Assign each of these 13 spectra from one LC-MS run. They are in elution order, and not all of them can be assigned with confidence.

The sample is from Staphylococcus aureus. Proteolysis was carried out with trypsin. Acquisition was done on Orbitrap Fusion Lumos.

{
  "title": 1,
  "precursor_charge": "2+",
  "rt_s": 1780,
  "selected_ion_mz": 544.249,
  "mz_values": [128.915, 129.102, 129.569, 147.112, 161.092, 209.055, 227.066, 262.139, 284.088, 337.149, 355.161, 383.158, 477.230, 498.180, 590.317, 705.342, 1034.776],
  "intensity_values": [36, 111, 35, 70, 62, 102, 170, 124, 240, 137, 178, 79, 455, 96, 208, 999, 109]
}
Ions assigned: y1 147.112; y2 262.139; y4 477.230; y5 590.317; y6 705.342; b2 227.066; b3 284.088; b4 383.158; b5 498.180; y1-H2O 129.102; b2-H2O 209.055; a4 355.161
Candidate: EN(-nh3)GVDLSQDK (75%) / another sequence or form (25%)
Measured neutral mass: 1086.483 Da

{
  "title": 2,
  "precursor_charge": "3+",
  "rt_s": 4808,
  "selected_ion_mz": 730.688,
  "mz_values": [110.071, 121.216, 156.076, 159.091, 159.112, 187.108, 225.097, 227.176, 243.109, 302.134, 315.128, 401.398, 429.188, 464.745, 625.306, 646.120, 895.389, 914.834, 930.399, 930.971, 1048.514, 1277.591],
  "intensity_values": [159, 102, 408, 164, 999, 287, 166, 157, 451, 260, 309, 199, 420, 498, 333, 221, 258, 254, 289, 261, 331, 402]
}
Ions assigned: y1 156.076; y2 243.109; y3 429.188; y5 625.306; y11 1277.591; b2 187.108; b3 302.134; y2-H2O 225.097; a2 159.112; int II 227.176; int DAQ 315.128; Imm-H 110.071; Imm-W 159.091
Candidate: SVDAQIIGEHGDTELPVWSH (90%)
Modifications: none
Share of listed intensity explained: 65%
Measured neutral mass: 2189.042 Da

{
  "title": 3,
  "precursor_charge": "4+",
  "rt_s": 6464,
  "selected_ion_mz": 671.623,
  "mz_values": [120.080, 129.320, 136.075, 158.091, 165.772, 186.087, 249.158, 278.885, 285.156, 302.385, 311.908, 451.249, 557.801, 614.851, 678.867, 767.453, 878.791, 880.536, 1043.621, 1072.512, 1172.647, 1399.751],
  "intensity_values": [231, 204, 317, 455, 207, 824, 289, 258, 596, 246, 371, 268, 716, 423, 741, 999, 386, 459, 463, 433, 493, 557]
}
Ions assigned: y7 767.453; y8 880.536; y10 1172.647; b2 186.087; b3 285.156; a2 158.091; Imm-Y 136.075
Candidate: NAVPPATGIVHQVNLEYLASVVHVR (90%)
Modifications: none
Share of listed intensity explained: 42%
Measured neutral mass: 2682.463 Da

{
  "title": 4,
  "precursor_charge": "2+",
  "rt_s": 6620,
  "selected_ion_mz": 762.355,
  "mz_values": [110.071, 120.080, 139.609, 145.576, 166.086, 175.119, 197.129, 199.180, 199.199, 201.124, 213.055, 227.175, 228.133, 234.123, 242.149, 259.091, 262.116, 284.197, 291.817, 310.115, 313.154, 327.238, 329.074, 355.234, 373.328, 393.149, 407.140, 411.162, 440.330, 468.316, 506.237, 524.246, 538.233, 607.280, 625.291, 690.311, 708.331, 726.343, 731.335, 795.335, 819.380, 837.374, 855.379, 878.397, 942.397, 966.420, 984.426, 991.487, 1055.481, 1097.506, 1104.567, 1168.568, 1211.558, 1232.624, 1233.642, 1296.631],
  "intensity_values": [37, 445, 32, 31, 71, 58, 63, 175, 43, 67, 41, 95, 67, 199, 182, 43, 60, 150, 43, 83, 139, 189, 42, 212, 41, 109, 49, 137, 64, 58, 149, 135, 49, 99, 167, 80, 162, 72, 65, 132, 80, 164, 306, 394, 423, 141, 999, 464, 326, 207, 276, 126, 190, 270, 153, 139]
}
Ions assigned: y1 166.086; y2 313.154; b3 310.115; b4 411.162; b5 524.246; b6 625.291; b7 726.343; b8 855.379; b9 984.426; b10 1097.506; b11 1211.558; b4-H2O 393.149; b5-H2O 506.237; b6-H2O 607.280; b7-H2O 708.331; b8-H2O 837.374; b9-H2O 966.420; int IN 228.133; int NF-CO 234.123; int EE 259.091; int NF 262.116; Imm-H 110.071; Imm-F 120.080
Candidate: DGHTLTTEEINFF (99%)
Modifications: none
Share of listed intensity explained: 48%
Measured neutral mass: 1522.695 Da

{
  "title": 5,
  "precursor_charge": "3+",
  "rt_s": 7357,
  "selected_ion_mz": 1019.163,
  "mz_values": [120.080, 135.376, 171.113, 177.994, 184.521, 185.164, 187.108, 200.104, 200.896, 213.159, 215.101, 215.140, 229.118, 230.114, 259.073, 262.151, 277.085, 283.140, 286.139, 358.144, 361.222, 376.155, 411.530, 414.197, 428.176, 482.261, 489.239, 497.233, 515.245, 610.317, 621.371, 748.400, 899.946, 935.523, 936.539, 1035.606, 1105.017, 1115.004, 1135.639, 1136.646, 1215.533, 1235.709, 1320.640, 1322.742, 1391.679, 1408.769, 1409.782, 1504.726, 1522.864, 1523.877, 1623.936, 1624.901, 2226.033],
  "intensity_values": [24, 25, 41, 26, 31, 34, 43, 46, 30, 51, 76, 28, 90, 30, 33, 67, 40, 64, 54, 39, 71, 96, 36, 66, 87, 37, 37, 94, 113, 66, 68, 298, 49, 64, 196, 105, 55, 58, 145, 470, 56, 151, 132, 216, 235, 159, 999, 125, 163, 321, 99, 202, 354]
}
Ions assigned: y2 262.151; y6 748.400; y10 1320.640; y11 1391.679; y12 1504.726; y14^2 899.946; y18 2226.033; b2 213.159; b4 489.239; y18-NH3^2 1105.017; a2 185.164; int VEM(ox)-H2O 358.144; int VEM(ox) 376.155; int PTND 428.176; Imm-F 120.080
Candidate: LVEM(ox)VEIPTNDFFIAC(cam)QFHPEFLSR (90%)
Modifications: oxidation on M4 and carbamidomethylation on C16
Share of listed intensity explained: 27%
Measured neutral mass: 3054.467 Da

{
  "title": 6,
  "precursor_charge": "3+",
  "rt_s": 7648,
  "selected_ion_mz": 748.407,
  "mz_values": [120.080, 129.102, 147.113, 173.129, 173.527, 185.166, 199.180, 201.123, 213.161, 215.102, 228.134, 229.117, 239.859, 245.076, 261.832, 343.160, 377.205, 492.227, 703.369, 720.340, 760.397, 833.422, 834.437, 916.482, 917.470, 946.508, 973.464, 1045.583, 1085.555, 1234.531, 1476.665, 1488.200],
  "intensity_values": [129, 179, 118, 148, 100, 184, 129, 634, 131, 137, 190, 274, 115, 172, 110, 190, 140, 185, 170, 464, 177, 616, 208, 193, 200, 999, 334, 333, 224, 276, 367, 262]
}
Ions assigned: y1 147.113; y3 377.205; y4 492.227; y6 720.340; y7 833.422; y8 946.508; y9 1045.583; b2 201.123; b10 1085.555; y1-H2O 129.102; a2 173.129; int LV-CO 185.166; int LV 213.161; int VD 215.102; int ID 229.117; int DE 245.076
Candidate: SLVNQSIVDELVIIDLDTEK (90%)
Modifications: none
Share of listed intensity explained: 61%
Measured neutral mass: 2242.199 Da

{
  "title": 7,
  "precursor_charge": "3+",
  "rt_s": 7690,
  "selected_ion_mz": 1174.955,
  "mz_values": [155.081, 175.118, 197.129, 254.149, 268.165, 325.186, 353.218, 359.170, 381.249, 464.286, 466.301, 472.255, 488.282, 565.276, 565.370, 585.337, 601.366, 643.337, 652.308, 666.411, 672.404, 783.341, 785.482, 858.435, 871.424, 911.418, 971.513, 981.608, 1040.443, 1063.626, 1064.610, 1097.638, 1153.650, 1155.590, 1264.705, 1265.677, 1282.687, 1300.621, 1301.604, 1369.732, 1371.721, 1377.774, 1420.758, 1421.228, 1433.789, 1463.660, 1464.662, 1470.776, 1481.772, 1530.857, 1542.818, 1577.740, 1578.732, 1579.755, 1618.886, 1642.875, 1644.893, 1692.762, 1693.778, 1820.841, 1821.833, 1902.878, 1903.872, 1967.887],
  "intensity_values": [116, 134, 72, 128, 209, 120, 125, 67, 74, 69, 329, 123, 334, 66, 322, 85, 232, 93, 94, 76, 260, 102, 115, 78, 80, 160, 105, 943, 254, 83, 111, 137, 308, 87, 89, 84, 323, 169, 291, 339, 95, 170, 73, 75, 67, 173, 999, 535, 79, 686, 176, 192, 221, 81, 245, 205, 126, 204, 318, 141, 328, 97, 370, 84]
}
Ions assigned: y14 1530.857; b3 359.170; b4 472.255; b5 585.337
Candidate: FPNLLVN(deam)GSTGISAGYATDIPPHNLAEVIQATLK (60%) / another sequence or form (40%)
Measured neutral mass: 3521.843 Da

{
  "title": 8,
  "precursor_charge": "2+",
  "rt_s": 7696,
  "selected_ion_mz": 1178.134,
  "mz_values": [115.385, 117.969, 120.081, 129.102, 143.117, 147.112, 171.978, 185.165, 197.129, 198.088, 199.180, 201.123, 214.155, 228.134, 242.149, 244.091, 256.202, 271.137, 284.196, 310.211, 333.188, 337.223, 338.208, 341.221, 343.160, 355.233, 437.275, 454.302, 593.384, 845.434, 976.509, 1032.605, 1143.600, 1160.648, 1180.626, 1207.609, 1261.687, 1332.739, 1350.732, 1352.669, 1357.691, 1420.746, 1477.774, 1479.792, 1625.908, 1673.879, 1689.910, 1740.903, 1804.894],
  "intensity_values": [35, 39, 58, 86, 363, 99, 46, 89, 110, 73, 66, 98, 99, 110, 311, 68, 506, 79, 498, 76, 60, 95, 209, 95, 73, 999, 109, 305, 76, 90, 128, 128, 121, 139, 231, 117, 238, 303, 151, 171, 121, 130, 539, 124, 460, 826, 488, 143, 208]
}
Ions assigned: y1 147.112; y8 976.509; y12 1420.746; y13 1477.774; y15 1673.879; b2 284.196; b3 355.233; b4 454.302; y1-H2O 129.102; b3-H2O 337.223; a1 143.117; a2 256.202; int PV 197.129; int SI 201.123; int AVG 228.134; int LAVG 341.221
Candidate: (cam)-ILAVGGNPVGTLTEC(cam)LEQSIVK (30%) / another sequence or form (70%)
Measured neutral mass: 2354.253 Da

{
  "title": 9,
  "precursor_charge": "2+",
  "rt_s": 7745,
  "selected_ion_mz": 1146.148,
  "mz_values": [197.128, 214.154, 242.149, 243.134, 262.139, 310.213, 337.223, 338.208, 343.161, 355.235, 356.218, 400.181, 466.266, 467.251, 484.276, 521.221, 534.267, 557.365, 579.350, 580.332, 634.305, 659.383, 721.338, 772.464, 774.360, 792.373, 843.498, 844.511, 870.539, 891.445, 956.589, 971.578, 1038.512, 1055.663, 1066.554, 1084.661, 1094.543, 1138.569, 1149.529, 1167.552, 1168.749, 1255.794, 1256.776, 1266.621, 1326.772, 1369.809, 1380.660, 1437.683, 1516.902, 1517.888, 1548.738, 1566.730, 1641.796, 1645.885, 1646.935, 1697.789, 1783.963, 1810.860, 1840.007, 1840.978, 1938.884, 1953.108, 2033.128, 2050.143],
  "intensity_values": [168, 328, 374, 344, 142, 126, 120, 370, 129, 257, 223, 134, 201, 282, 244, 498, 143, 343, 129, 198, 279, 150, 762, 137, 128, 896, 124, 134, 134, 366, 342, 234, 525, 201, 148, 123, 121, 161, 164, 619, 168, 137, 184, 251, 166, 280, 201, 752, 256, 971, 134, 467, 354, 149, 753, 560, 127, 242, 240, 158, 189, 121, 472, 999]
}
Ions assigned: y6 659.383; y7 772.464; y8 843.498; y9 956.589; y10 1055.663; y11 1168.749; y12 1255.794; y13 1369.809; y14 1516.902; y17 1840.007; y18 1953.108; y19 2050.143; b3 242.149; y19-NH3 2033.128; a3 214.154; int ILQ 355.235; int PLGHE 534.267
Candidate: AGIPLGHEFNSLVLAILQVSGR (99%)
Modifications: none
Share of listed intensity explained: 25%
Measured neutral mass: 2290.281 Da

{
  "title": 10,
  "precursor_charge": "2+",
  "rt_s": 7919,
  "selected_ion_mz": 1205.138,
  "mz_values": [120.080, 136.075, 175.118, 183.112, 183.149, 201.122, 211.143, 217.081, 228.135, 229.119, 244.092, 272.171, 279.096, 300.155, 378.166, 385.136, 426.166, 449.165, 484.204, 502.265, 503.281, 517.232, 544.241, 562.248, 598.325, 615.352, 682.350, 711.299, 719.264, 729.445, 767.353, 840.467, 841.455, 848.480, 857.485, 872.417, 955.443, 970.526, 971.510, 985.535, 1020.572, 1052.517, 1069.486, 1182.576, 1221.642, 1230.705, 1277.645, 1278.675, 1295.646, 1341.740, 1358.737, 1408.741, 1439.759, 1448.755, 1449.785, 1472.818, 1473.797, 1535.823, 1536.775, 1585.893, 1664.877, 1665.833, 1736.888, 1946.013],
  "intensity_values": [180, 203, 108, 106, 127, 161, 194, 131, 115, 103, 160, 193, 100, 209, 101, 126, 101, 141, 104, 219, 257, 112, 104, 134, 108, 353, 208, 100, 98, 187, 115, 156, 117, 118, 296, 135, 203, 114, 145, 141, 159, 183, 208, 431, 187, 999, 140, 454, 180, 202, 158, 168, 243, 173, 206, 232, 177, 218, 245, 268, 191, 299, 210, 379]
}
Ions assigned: y4 503.281; y6 729.445; y8 1020.572; y10 1230.705; y12 1472.818; y13 1585.893; b3 300.155; b5 562.248; y11-NH3 1341.740; y16-NH3 1946.013; b5-H2O 544.241; int DYV 378.166; int FDY 426.166; int GEFD 449.165; int QPLY 502.265; int PLYQL 615.352; Imm-F 120.080; Imm-Y 136.075
Candidate: IGEFDYVLNQPLYQLIEQVK (90%)
Modifications: none
Share of listed intensity explained: 36%
Measured neutral mass: 2408.261 Da

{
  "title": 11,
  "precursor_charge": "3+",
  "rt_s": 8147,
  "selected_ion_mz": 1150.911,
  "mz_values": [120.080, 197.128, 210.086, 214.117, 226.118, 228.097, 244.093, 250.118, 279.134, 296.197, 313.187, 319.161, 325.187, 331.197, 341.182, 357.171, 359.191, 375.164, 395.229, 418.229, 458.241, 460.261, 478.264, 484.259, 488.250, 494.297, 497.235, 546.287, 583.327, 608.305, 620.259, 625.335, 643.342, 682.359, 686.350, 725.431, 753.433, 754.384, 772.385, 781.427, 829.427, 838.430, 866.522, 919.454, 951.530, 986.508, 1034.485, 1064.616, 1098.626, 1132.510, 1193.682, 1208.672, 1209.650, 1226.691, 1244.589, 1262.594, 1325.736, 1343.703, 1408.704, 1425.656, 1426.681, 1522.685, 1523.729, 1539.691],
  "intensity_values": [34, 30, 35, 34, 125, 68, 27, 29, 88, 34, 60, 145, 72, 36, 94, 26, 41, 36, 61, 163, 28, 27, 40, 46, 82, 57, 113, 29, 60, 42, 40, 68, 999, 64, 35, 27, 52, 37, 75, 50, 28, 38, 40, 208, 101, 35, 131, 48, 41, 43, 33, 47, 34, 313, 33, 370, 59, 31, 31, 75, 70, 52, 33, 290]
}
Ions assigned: y3 319.161; y4 418.229; y5 546.287; y6 643.342; y7 772.385; y8 919.454; y9 1034.485; y11 1262.594; y12 1425.656; y13 1539.691; b4 359.191; b14 1343.703; y6-H2O 625.335; y11-H2O 1244.589; y13-NH3 1522.685; b3-H2O 228.097; b4-H2O 341.182; b5-H2O 488.250; b7-H2O 686.350; a4 331.197; int PV 197.128; int NV 214.117; int PQ 226.118; int EN 244.093; int PVV 296.197; int PQV 325.187; int PTPV 395.229; int PVVGM 484.259; int PTPVV 494.297; int PQVGD 497.235; int PVVGMV 583.327; Imm-F 120.080
Candidate: GTSIFPTPVVGMVGLIENVNYLN(deam)DFEPQVGDK (90%)
Modifications: deamidation on N23
Share of listed intensity explained: 69%
Measured neutral mass: 3449.711 Da

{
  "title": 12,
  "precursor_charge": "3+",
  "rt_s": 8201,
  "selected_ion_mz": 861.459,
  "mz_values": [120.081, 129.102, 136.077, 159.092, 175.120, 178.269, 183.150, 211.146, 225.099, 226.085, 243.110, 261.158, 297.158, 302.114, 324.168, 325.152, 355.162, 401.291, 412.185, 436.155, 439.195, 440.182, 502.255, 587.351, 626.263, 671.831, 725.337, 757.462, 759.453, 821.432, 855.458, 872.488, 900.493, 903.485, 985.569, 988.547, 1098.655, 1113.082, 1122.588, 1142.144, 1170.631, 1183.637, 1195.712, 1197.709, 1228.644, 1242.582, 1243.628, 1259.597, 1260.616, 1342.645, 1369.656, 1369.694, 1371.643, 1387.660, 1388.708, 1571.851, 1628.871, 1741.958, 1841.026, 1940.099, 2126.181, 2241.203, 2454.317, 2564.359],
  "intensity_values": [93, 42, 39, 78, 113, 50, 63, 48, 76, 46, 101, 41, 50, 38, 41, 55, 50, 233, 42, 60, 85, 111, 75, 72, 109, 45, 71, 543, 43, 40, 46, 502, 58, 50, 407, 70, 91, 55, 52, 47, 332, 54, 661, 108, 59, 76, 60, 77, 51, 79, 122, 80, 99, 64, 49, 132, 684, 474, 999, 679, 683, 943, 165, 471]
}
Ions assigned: y1 175.120; y3 401.291; y5 587.351; y7 757.462; y8 872.488; y9 985.569; y10 1098.655; y11 1195.712; y14 1571.851; y15 1628.871; y16 1741.958; y17 1841.026; y18 1940.099; y19 2126.181; y20 2241.203; y21^2 1170.631; y22 2454.317; b2 243.110; b12 1387.660; b2-H2O 225.099; b2-NH3 226.085; b3-H2O 324.168; b3-NH3 325.152; b4-H2O 439.195; b4-NH3 440.182; b5-NH3 626.263; b6-NH3 725.337; b11-NH3 1242.582; b12-H2O 1369.656; precursor-H2O^3 855.458; int PL-CO 183.150; int PL 211.146; int DW 302.114; Imm-W 159.092
Candidate: QNVDWVVIGPEQPLIDGLADILR and a sodium ion in place of a proton (+21.982 Da), position not fixed by the fragments (90%)
Measured neutral mass: 2581.355 Da

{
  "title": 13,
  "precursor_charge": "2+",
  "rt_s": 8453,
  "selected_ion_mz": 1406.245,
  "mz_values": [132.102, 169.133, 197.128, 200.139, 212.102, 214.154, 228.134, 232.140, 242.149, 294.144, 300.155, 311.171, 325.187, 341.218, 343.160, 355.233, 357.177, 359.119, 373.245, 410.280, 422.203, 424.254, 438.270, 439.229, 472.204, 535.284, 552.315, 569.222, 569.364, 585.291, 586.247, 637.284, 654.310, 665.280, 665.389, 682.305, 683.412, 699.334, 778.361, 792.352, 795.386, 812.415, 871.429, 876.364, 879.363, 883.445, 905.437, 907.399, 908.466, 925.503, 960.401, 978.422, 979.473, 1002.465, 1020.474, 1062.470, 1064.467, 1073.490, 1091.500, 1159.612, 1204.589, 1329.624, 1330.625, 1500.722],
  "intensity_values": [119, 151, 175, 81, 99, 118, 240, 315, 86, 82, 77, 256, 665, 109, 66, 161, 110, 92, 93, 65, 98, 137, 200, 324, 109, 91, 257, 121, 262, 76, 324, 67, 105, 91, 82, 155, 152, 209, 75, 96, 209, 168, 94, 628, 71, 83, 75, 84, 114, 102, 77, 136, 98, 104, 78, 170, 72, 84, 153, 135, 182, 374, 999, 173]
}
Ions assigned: y1 132.102; y3 373.245; y5 569.364; y6 683.412; b2 228.134; b3 343.160; b5 586.247; b6 699.334; b7 812.415; b8 925.503; y3-H2O 355.233; b5-NH3 569.222; b6-NH3 682.305; b7-NH3 795.386; b8-NH3 908.466; a2 200.139; int LAD 300.155; int NPV 311.171; int INP 325.187; int LIN 341.218; int NEI 357.177; int DNE 359.119; int INPV 424.254; int LINP 438.270; int NPVQ 439.229; int LDNE 472.204
Candidate: NLDNEILLADSGYGQGEILINPVQIL (90%)
Modifications: none
Share of listed intensity explained: 44%
Measured neutral mass: 2810.475 Da